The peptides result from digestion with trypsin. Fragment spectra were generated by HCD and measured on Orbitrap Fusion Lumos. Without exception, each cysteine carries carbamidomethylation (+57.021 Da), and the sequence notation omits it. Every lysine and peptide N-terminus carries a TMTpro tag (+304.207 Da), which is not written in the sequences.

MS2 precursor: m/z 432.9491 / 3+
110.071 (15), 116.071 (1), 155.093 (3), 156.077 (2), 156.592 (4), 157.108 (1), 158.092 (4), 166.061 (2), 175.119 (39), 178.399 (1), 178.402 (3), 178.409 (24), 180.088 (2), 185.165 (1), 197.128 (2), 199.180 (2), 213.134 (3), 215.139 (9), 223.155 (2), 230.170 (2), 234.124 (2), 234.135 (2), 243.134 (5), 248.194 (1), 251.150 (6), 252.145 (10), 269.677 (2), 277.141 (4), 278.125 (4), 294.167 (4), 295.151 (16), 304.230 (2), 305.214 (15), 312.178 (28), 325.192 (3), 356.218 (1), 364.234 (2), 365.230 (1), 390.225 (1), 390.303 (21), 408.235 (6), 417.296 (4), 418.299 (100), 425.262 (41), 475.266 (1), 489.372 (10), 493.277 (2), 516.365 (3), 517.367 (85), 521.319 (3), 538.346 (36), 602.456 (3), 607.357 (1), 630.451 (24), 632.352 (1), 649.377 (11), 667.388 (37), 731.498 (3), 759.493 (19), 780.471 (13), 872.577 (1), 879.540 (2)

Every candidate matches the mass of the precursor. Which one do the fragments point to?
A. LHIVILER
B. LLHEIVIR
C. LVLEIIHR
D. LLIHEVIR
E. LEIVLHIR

The peptide is LVLEIIHR (C).

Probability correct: 99%
Interpreted peaks: y1 (175.119); y2 (312.178); y2++ (156.592); y3 (425.262); y3++ (213.134); y4 (538.346); y4++ (269.677); y5 (667.388); y6 (780.471); y7 (879.540); b1 (418.299); b2 (517.367); b3 (630.451); b4 (759.493); b5 (872.577); y1-H2O (157.108); y1-NH3 (158.092); y2-H2O (294.167); y2-NH3 (295.151); y3-NH3 (408.235); y4-NH3 (521.319); y5-H2O (649.377); y5-H2O++ (325.192); a1 (390.303); a2 (489.372); a3 (602.456); a4 (731.498); internal-LE-CO (215.139); internal-IH-CO (223.155); internal-LE (243.134); internal-IH (251.150); internal-LEI (356.218); internal-IIH (364.234); internal-EIIH (493.277); imm H (110.071); tag ion (305.214)